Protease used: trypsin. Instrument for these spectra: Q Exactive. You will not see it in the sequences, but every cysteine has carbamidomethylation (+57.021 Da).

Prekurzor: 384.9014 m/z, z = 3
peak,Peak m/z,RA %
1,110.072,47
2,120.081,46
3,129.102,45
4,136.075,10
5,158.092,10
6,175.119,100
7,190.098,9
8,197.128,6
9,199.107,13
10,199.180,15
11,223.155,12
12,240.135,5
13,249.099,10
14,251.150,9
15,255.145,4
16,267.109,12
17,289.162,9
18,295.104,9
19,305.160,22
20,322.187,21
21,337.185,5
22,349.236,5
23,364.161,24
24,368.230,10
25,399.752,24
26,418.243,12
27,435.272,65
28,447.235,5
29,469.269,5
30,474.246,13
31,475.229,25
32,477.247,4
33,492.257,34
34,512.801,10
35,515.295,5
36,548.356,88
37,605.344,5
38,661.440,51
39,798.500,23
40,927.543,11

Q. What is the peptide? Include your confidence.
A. KPEHIIIFR [99%]

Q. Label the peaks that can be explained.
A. 110.072 imm. H, 120.081 imm. F, 158.092 y1-NH3, 175.119 y1, 223.155 int HI-CO, 249.099 int EH-H2O, 251.150 int HI, 267.109 int EH, 305.160 y2-NH3, 322.187 y2, 337.185 b3-H2O, 364.161 int PEH, 399.752 y6++, 418.243 y3-NH3, 435.272 y3, 474.246 b4-H2O, 475.229 b4-NH3, 477.247 int PEHI, 492.257 b4, 512.801 y8++, 548.356 y4, 605.344 b5, 661.440 y5, 798.500 y6, 927.543 y7

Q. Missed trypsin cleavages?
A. None were missed.

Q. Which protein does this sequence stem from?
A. AGO4A (AGO4A, K4AT92), residues 718 to 726 (other genes whose proteins hold it: 1).

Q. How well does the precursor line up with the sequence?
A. The error is +0.7 ppm relative to the theoretical m/z of 384.9011.